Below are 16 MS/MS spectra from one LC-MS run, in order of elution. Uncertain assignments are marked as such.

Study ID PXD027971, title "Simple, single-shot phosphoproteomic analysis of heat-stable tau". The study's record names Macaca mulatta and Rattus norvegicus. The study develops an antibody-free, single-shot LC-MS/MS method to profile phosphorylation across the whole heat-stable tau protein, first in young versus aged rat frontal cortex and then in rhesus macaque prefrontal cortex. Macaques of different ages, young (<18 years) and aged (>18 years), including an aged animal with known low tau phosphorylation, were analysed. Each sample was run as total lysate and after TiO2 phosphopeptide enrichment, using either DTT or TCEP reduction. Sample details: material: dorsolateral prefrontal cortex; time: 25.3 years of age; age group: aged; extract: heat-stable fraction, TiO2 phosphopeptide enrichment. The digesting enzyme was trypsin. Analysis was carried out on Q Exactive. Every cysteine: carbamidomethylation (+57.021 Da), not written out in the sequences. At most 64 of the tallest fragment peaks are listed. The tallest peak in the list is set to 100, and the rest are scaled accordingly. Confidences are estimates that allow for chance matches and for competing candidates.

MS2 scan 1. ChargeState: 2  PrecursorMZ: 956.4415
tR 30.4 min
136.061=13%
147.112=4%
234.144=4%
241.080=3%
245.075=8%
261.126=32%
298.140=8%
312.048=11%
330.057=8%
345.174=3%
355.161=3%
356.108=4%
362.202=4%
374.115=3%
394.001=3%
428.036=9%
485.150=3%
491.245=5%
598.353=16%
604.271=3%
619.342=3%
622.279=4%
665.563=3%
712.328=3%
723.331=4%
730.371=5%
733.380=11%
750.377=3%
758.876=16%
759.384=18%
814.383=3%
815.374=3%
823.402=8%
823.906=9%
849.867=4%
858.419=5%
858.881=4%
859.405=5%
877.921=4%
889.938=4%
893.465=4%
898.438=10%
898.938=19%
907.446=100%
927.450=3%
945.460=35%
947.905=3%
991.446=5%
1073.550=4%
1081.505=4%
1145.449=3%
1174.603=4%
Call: S[Phospho]VEGPSTTKPDNKEQSK, 0.99
Precursor error: +3.2 ppm | Intensity explained: 55% | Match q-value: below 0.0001
Fragment assignments:
y1: 147.112
y2: 234.144
b3-H3PO4: 298.140
y3-NH3: 345.174
b4-H3PO4: 355.161
y3: 362.202
y4: 491.245
y5: 619.342
int(PDNKEQ): 712.328
y13^2+: 730.371
y6: 733.380
y14^2+: 758.876
y14^2+ iso1: 759.384
y15^2+: 823.402
y15^2+ iso1: 823.906
precursor-H3PO4^2+: 907.446
y8-H2O: 927.450
y8: 945.460
y9: 1073.550
b11-H3PO4: 1081.505
y10: 1174.603

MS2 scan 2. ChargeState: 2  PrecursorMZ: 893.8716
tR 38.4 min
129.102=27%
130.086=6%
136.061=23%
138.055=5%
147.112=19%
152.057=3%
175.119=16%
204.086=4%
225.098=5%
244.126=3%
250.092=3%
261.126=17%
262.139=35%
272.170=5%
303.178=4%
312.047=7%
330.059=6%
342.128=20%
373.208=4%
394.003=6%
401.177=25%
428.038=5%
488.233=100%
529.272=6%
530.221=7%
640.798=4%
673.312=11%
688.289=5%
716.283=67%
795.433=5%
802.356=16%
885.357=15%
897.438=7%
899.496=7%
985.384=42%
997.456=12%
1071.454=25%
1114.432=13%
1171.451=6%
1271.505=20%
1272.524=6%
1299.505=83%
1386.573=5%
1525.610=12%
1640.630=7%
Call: REDEGEPGDEGQPEDK, 0.99
Precursor error: -0.2 ppm | Intensity explained: 78% | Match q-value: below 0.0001 | Protein's organism: Macaca mulatta
Fragment assignments:
y1-H2O: 129.102
y1-NH3: 130.086
y1: 147.112
y2-H2O: 244.126
y2: 262.139
int(PED): 342.128
b3: 401.177
y4: 488.233
b4: 530.221
y6: 673.312
a6: 688.289
b6: 716.283
y7: 802.356
precursor-NH3^2+: 885.357
b9: 985.384
y10: 1071.454
b10: 1114.432
b11: 1171.451
a12: 1271.505
b12: 1299.505
y13: 1386.573
b14: 1525.610
b15: 1640.630

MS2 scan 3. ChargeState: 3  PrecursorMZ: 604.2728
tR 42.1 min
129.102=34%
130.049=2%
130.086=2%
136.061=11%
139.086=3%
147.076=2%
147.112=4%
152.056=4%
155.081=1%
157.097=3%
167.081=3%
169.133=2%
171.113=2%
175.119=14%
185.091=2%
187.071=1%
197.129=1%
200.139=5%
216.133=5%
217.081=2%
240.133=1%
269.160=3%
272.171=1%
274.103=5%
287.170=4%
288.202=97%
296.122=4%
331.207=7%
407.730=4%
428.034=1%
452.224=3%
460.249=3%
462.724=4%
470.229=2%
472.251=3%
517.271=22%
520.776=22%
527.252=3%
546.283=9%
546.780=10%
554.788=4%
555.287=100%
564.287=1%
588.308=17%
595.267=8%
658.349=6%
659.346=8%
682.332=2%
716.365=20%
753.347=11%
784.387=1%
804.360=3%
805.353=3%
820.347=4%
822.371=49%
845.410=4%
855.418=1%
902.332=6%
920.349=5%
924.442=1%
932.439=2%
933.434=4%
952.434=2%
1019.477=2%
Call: SKAPGS[Phospho]PSSSEGAAGEGVR, 0.85; alternatively SKAPGSPS[Phospho]SSEGAAGEGVR, 0.10
Precursor error: +3.9 ppm | Intensity explained: 19% | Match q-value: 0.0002
Fragment assignments under the best match:
y1: 175.119
b2: 216.133
b3-H2O: 269.160
b3: 287.170
y3: 331.207
y4: 460.249
y5: 517.271
y6: 588.308
y7: 659.346
y8: 716.365
y9: 845.410
y10: 932.439
y11: 1019.477

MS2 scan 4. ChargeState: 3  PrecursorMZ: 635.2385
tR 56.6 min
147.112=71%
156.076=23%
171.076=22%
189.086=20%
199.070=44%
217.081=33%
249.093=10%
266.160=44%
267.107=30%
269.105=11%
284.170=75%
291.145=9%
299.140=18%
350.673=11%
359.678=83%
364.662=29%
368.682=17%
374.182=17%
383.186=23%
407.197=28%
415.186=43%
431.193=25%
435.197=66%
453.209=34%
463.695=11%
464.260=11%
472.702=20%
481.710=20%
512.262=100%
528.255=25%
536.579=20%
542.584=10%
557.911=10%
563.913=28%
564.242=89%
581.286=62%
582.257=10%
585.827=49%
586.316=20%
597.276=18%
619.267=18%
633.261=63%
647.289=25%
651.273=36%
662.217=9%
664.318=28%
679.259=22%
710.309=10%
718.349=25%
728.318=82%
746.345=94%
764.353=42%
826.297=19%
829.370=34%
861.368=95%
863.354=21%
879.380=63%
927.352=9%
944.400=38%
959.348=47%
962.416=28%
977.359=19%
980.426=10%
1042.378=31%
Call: ESVHES[Phospho]IDTM[Oxidation]S[Phospho]PMHK, 0.85; alternatively ES[Phospho]VHESIDTM[Oxidation]S[Phospho]PMHK, 0.10
Precursor error: +0.3 ppm | Intensity explained: 58%
Fragment assignments under the best match:
y1: 147.112
a2: 189.086
b2-H2O: 199.070
b2: 217.081
y2-H2O: 266.160
int(HE): 267.107
int(MH): 269.105
y2: 284.170
y5-H3PO4^2+: 291.145
y6-H3PO4^2+: 364.662
y7-H3PO4^2+: 415.186
b4-H2O: 435.197
b4: 453.209
y8-H3PO4^2+: 472.702
y4: 512.262
b5-H2O: 564.242
y5-H3PO4: 581.286
b5: 582.257
b6-H3PO4: 651.273
y5: 679.259
y6-H3PO4: 728.318
b7-H3PO4: 764.353
y6: 826.297
y7-H3PO4: 829.370
b8-H3PO4: 879.380
y7: 927.352
y8-H3PO4: 944.400
b8-H2O: 959.348
b8: 977.359
b9-H3PO4: 980.426
y8: 1042.378

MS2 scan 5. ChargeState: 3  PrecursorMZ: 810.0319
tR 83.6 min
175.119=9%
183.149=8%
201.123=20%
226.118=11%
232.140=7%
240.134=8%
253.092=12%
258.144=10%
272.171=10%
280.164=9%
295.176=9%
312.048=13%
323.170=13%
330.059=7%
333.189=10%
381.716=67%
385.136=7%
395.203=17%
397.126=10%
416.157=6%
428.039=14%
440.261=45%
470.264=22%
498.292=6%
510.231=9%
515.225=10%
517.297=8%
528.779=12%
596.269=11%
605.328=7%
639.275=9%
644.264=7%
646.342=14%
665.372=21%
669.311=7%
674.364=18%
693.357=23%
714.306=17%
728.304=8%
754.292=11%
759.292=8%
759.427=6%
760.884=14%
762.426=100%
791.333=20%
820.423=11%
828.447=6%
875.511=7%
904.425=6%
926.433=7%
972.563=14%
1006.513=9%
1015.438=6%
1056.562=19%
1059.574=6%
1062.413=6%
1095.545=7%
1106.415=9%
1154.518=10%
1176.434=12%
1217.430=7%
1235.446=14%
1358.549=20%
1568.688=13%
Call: HDYVEDSSEGGLS[Phospho]PLPPQPPAR, 0.98
Precursor error: -0.2 ppm | Intensity explained: 45% | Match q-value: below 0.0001
Fragment assignments:
y1: 175.119
int(PQ): 226.118
b2: 253.092
int(PPQ): 323.170
y6^2+: 333.189
y7^2+: 381.716
b3: 416.157
y4: 440.261
b4: 515.225
b5: 644.264
y6: 665.372
b14-H3PO4^2+: 728.304
b6: 759.292
y7: 762.426
y8: 875.511
y9: 972.563
b11: 1176.434
b13-H3PO4: 1358.549
b15-H3PO4: 1568.688

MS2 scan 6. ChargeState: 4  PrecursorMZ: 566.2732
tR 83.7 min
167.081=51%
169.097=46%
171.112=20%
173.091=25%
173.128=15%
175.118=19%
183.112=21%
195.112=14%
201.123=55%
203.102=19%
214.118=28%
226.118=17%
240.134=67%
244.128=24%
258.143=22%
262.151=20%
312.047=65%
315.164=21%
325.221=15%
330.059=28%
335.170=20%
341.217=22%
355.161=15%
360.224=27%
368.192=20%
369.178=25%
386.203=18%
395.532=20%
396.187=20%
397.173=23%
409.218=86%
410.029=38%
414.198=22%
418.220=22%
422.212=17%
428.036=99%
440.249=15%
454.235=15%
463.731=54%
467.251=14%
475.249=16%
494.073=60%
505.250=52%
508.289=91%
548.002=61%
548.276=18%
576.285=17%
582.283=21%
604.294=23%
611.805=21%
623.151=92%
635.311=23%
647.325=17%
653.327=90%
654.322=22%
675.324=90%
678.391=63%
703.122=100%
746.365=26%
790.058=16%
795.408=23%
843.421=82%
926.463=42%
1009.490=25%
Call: QADVPAAVTAAAATT[Phospho]PAAEDAAAK, 0.60; alternatively QADVPAAVT[Phospho]AAAATTPAAEDAAAK, 0.25
Fragment assignments under the best match:
y2-NH3: 201.123
int(AAA): 214.118
int(TAA-H2O): 226.118
int(PAA): 240.134
int(TAA): 244.128
int(TAAA): 315.164
y4: 360.224
int(PAAE): 369.178
a4: 386.203
b4-H2O: 396.187
b4-NH3: 397.173
b4: 414.198
y9^2+: 422.212
int(PAAVT): 440.249
y10-H3PO4^2+: 463.731
y5: 475.249
b6: 582.283
y6: 604.294
b7-H2O: 635.311
b7: 653.327
y7: 675.324
y8: 746.365
y9: 843.421
y10-H3PO4: 926.463

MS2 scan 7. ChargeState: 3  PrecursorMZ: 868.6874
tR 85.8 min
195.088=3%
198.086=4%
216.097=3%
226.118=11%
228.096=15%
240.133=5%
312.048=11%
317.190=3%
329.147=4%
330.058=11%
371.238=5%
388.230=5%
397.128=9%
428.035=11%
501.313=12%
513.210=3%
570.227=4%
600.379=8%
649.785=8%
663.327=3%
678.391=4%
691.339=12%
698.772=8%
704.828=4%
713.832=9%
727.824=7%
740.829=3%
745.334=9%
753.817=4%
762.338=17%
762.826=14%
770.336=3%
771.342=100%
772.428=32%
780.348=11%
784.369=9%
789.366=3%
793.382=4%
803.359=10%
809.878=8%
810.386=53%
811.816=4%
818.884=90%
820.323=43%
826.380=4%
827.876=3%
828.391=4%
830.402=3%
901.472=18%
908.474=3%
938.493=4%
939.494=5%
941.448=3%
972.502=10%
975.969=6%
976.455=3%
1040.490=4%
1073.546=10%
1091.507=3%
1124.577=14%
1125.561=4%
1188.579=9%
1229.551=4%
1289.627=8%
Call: S[Phospho]ASTES[Phospho]GFHNHTDTAEGDVLAAAR, 0.70; alternatively SAS[Phospho]TES[Phospho]GFHNHTDTAEGDVLAAAR, 0.15
Fragment assignments under the best match:
b3-H3PO4: 228.096
y3: 317.190
b4-H3PO4: 329.147
y4: 388.230
y5: 501.313
y6: 600.379
y8: 772.428
y16-H2O^2+: 830.402
y9: 901.472
y18^2+: 941.448
y10: 972.502
y20-H3PO4^2+: 1040.490
y11: 1073.546
y12: 1188.579
y13: 1289.627

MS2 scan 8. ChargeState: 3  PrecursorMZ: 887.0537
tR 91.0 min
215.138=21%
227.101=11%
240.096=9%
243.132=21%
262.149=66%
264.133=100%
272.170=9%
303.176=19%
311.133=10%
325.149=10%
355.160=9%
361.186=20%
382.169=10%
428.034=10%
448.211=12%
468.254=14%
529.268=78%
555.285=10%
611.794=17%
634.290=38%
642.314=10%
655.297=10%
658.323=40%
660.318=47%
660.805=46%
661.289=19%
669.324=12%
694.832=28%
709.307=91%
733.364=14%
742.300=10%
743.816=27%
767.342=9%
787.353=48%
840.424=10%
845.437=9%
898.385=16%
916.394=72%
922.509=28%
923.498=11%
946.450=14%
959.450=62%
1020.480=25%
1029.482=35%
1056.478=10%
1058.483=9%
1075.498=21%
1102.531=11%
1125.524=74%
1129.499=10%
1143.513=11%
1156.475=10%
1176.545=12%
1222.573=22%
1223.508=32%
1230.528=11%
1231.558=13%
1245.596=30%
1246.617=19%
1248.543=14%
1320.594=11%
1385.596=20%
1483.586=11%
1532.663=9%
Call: LES[Phospho]TARPSESSEEFLEEEPEQR, 0.55; alternatively LESTARPS[Phospho]ESSEEFLEEEPEQR, 0.15; alternatively LESTARPSES[Phospho]SEEFLEEEPEQR, 0.05; alternatively LEST[Phospho]ARPSESSEEFLEEEPEQR, 0.05
Protein's organism: Macaca mulatta
Fragment assignments under the best match:
a2: 215.138
b2: 243.132
y2: 303.176
int(PEQ): 355.160
y4: 529.268
y5: 658.323
y11-NH3^2+: 709.307
b13^2+: 742.300
y6: 787.353
y7-H2O: 898.385
y7: 916.394
y8: 1029.482
y19^2+: 1125.524
y9: 1176.545
b13-H3PO4: 1385.596
b13: 1483.586
b14-H3PO4: 1532.663

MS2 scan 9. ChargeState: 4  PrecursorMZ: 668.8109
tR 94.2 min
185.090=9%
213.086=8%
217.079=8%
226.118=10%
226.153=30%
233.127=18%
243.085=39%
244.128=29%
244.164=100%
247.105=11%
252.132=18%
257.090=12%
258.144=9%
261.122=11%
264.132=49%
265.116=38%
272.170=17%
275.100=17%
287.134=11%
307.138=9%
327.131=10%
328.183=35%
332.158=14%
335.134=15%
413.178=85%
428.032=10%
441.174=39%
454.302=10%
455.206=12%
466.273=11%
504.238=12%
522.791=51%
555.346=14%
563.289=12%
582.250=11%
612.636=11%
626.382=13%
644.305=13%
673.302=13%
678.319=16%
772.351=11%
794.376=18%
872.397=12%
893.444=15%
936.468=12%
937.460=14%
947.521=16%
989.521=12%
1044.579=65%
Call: EYSPPYAPSHQQY[Phospho]PPSHATPLPK, 0.60; alternatively EYS[Phospho]PPYAPSHQQYPPSHATPLPK, 0.10; alternatively EYSPPY[Phospho]APSHQQYPPSHATPLPK, 0.10; alternatively EYSPPYAPS[Phospho]HQQYPPSHATPLPK, 0.10
Fragment assignments under the best match:
y2-H2O: 226.153
y2: 244.164
a2: 265.116
b2-H2O: 275.100
int(PYA): 332.158
y4: 454.302
y10^2+: 522.791
y5: 555.346
y6: 626.382
y11^2+: 644.305
y9: 947.521
y10: 1044.579

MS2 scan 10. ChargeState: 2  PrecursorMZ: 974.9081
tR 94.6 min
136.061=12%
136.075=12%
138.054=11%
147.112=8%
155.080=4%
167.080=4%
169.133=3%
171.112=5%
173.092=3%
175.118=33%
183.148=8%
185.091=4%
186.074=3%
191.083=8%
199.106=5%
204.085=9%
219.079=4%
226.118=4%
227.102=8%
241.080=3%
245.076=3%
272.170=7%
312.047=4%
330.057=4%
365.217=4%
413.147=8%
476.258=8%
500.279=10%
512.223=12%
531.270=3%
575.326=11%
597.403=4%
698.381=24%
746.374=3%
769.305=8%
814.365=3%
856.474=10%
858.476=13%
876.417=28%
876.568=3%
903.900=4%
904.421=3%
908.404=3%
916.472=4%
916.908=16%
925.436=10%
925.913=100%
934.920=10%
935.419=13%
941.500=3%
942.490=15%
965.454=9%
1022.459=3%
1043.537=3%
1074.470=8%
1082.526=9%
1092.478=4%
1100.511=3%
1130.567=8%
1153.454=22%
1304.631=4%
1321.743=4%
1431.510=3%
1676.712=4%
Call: MSCFSRPSMS[Phospho]PTPLDR, 0.80; alternatively MSCFSRPS[Phospho]MSPTPLDR, 0.10
Fragment assignments under the best match:
y1: 175.118
a2: 191.083
b2: 219.079
y4: 500.279
y6: 698.381
b6: 769.305
precursor-H3PO4^2+: 925.913
y10-H3PO4: 1082.526
b10-H3PO4: 1153.454
b12-H2O: 1431.510
b15-H3PO4: 1676.712

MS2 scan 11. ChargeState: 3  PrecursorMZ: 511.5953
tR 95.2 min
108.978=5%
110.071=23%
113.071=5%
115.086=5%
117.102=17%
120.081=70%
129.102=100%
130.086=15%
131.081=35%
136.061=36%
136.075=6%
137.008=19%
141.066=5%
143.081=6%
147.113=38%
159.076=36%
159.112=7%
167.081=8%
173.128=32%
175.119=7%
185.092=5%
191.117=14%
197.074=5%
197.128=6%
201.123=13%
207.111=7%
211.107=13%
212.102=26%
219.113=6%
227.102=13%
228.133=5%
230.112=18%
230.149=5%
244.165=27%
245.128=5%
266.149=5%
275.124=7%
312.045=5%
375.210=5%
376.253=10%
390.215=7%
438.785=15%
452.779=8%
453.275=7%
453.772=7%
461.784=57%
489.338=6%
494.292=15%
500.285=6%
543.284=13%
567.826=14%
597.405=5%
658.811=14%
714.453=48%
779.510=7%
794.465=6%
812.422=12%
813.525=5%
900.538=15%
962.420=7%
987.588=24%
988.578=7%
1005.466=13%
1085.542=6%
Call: ASAAFSSVGS[Phospho]VITKK, 0.98
Precursor error: -0.4 ppm | Intensity explained: 55% | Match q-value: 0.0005
Fragment assignments:
int(AA-CO): 115.086
imm F: 120.081
y1-H2O: 129.102
y1-NH3: 130.086
a2: 131.081
b2-H2O: 141.066
int(AA): 143.081
y1: 147.113
b2: 159.076
int(AF-CO): 191.117
b3-H2O: 212.102
int(AF): 219.113
b3: 230.112
int(TK): 230.149
y3: 376.253
y4: 489.338
y10-H3PO4^2+: 494.292
y10^2+: 543.284
y11-H3PO4^2+: 567.826
y7-H3PO4: 714.453
y7: 812.422
y8-H3PO4: 813.525
y9-H3PO4: 900.538
y10-H3PO4: 987.588
y10: 1085.542

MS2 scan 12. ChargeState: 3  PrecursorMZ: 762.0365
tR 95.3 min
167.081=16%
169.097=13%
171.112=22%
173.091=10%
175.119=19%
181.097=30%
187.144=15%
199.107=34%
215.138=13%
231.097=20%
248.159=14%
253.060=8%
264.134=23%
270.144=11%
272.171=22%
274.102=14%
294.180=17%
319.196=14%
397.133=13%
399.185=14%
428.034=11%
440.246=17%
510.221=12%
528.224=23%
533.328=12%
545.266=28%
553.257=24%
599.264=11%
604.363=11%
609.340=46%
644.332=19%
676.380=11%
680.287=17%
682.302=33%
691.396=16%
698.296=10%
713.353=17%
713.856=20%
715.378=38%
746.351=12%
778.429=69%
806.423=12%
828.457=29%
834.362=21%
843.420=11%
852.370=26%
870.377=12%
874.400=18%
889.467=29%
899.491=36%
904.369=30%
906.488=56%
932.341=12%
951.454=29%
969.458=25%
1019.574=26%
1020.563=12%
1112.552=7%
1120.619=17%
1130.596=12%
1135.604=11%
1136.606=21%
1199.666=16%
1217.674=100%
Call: ATPAT[Phospho]EESTVPTIQSSATLATK, 0.60; alternatively ATPATEES[Phospho]TVPTIQSSATLATK, 0.20; alternatively ATPATEEST[Phospho]VPTIQSSATLATK, 0.10; alternatively AT[Phospho]PATEESTVPTIQSSATLATK, 0.05
Protein's organism: Macaca mulatta
Fragment assignments under the best match:
b2: 173.091
y2: 248.159
b3: 270.144
y3: 319.196
y5: 533.328
b6-H3PO4: 553.257
y6: 604.363
y12^2+: 609.340
b7-H3PO4: 682.302
y7: 691.396
y8: 778.429
b9-H3PO4: 870.377
y9-NH3: 889.467
y9: 906.488
b10-H3PO4: 969.458
y10: 1019.574
y11: 1120.619
y12-H2O: 1199.666
y12: 1217.674

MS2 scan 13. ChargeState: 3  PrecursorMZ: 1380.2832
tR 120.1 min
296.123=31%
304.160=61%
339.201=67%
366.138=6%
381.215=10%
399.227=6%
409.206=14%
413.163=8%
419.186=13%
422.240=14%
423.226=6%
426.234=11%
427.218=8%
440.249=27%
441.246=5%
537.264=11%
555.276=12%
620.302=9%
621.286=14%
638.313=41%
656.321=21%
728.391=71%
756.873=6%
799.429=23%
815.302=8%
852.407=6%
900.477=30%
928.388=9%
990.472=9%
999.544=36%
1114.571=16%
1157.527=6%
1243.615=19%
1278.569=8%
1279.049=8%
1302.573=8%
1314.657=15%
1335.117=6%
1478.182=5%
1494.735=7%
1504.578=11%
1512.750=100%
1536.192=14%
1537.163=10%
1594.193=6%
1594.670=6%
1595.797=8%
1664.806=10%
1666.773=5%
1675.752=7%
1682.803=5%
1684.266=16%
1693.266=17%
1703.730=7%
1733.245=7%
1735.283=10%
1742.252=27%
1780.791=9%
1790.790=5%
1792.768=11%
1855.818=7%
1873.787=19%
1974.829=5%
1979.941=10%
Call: ESPLQTPAEDGSEELGSETSDAKST[Phospho]PTAEDVTAPLVDER, 0.85; alternatively ESPLQTPAEDGSEELGSETSDAKS[Phospho]TPTAEDVTAPLVDER, 0.10
Precursor error: +0.1 ppm | Intensity explained: 77%
Fragment assignments under the best match:
b3-H2O: 296.123
y2: 304.160
int(PLQ): 339.201
b4-H2O: 409.206
int(PAED): 413.163
y3: 419.186
int(SPLQ): 426.234
b4: 427.218
int(PLQT): 440.249
b5-H2O: 537.264
b5: 555.276
b6-H2O: 638.313
b6: 656.321
y6: 728.391
y14^2+: 756.873
y7: 799.429
y8: 900.477
y18^2+: 990.472
y9: 999.544
y10: 1114.571
y11: 1243.615
y24^2+: 1278.569
y12: 1314.657
y25^2+: 1335.117
y14-H2O: 1494.735
y14: 1512.750
y29^2+: 1536.192
y15-H3PO4: 1595.797
y15-H2O: 1675.752
y16-H3PO4: 1682.803
y33-H3PO4^2+: 1693.266
y33-H2O^2+: 1733.245
y33^2+: 1742.252
y16: 1780.791
y34^2+: 1792.768
y18: 1979.941

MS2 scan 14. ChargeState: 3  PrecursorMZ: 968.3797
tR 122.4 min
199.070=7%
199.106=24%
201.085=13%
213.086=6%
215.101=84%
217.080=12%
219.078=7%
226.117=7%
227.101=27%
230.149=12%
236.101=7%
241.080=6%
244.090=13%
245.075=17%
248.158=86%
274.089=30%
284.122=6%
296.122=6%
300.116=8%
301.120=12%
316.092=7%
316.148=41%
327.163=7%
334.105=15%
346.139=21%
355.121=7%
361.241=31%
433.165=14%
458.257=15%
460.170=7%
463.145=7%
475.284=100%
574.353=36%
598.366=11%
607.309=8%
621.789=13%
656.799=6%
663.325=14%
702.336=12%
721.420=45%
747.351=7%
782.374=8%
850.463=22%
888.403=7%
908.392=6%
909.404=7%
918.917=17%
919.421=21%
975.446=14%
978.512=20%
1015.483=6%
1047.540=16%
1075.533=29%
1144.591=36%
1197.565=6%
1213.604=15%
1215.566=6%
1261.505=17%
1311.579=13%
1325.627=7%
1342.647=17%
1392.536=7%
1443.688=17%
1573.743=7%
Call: DVMSDETNNEETES[Phospho]PS[Phospho]QEFVNITK, 0.80; alternatively DVMSDET[Phospho]NNEETESPS[Phospho]QEFVNITK, 0.10; alternatively DVMSDETNNEET[Phospho]ESPS[Phospho]QEFVNITK, 0.05
Fragment assignments under the best match:
b2: 215.101
int(DE-CO): 217.080
int(MS): 219.078
y2-H2O: 230.149
int(NE): 244.090
int(DE): 245.075
y2: 248.158
int(MSD-H2O): 316.092
int(MSD): 334.105
b3: 346.139
y3: 361.241
b4: 433.165
y4-NH3: 458.257
int(MSDE): 463.145
y4: 475.284
y5: 574.353
y10^2+: 621.789
y6: 721.420
y7: 850.463
y8: 978.512
y9-H3PO4: 1047.540
y10-H3PO4: 1144.591
y11-H3PO4: 1311.579
y11-NH3: 1392.536

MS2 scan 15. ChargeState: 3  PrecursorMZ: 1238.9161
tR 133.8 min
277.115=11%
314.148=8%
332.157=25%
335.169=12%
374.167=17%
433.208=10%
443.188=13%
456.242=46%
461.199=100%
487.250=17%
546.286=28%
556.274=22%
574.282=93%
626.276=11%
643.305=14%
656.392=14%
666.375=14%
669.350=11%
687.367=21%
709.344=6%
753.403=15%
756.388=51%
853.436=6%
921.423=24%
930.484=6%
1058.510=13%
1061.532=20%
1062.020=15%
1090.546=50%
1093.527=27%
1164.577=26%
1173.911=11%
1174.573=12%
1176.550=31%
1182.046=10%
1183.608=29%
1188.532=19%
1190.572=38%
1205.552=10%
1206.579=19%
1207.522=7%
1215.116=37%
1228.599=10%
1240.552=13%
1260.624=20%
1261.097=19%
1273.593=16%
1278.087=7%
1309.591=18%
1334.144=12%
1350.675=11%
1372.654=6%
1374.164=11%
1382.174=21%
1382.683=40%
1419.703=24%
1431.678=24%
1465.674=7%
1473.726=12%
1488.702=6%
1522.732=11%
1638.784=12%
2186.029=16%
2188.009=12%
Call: SPFEIIS[Phospho]PPAS[Phospho]PPEM[Oxidation]VGQRVPSAPGQESPIPDPK, 0.90
Precursor error: +4.7 ppm | Intensity explained: 57%
Fragment assignments:
int(FE): 277.115
b3-H2O: 314.148
b3: 332.157
int(PFE): 374.167
y8-NH3^2+: 433.208
b4-H2O: 443.188
y4: 456.242
b4: 461.199
int(PFEI): 487.250
a5: 546.286
b5-H2O: 556.274
b5: 574.282
y6: 666.375
b6-H2O: 669.350
b6: 687.367
y7: 753.403
b7-H3PO4: 756.388
b8-H3PO4: 853.436
y18^2+: 930.484
y11: 1164.577
b11-H3PO4: 1188.532
y23-NH3^2+: 1206.579
y23^2+: 1215.116
b22^2+: 1240.552
y25^2+: 1334.144
y27-H3PO4^2+: 1382.174
y27-H3PO4^2+ iso1: 1382.683
y14: 1419.703
y28-H3PO4^2+: 1465.674

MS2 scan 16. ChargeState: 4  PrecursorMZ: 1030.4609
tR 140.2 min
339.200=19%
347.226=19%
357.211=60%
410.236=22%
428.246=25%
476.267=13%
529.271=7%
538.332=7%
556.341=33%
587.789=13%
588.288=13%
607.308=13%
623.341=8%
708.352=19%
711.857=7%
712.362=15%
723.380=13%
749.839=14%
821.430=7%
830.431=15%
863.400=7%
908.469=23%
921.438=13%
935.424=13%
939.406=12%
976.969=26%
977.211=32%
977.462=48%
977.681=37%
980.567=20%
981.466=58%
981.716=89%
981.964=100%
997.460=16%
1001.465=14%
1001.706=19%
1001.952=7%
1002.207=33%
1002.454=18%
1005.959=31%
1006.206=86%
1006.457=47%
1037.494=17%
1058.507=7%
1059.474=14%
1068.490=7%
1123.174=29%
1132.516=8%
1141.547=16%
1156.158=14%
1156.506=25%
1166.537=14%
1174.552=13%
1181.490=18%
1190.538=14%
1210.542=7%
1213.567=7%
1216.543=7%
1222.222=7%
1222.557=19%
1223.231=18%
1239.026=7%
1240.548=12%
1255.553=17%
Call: EKVAKPDLVHQEAVDKEES[Phospho]YES[Phospho]SGEHESLTMESLK, 0.25; alternatively EKVAKPDLVHQEAVDKEESYES[Phospho]S[Phospho]GEHESLTMESLK, 0.20; alternatively EKVAKPDLVHQEAVDKEES[Phospho]YESS[Phospho]GEHESLTMESLK, 0.20; alternatively EKVAKPDLVHQEAVDKEESY[Phospho]ES[Phospho]SGEHESLTMESLK, 0.10
Fragment assignments under the best match:
b3-H2O: 339.200
y3: 347.226
b3: 357.211
b4-H2O: 410.236
b4: 428.246
y4: 476.267
b5-H2O: 538.332
b5: 556.341
y10^2+: 587.789
y10^2+ iso1: 588.288
y5: 607.308
b11^2+: 623.341
y6: 708.352
b13^2+: 723.380
y7: 821.430
b15^2+: 830.431
y8: 908.469
b24^3+: 939.406
b9: 980.567
precursor-H3PO4^4+: 1005.959
precursor-H3PO4^4+ iso1: 1006.206
precursor-H3PO4^4+ iso2: 1006.457
y20-H3PO4^2+: 1181.490